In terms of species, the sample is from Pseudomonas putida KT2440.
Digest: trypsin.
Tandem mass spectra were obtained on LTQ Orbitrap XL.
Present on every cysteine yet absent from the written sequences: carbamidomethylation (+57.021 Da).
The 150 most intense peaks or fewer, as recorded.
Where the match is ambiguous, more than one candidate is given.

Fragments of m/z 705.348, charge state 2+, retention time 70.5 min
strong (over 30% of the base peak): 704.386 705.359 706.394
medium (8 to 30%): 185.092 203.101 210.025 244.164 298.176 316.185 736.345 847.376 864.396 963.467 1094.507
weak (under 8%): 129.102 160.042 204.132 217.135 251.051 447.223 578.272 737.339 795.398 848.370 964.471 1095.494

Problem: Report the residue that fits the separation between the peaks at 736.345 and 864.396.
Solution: With a residue mass of 128.059, glutamine (Q) matches the gap of 128.051.

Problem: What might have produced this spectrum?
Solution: {"TTLMVQGTTSDAGK": "very high, 99%"}

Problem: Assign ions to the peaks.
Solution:
129.102,y1-H2O
185.092,b2-H2O
203.101,b2
204.132,y2
298.176,b3-H2O
316.185,b3
447.223,b4
578.272,y6
736.345,y8
847.376,y9-NH3
864.396,y9
963.467,y10
964.471,y10 13C
1094.507,y11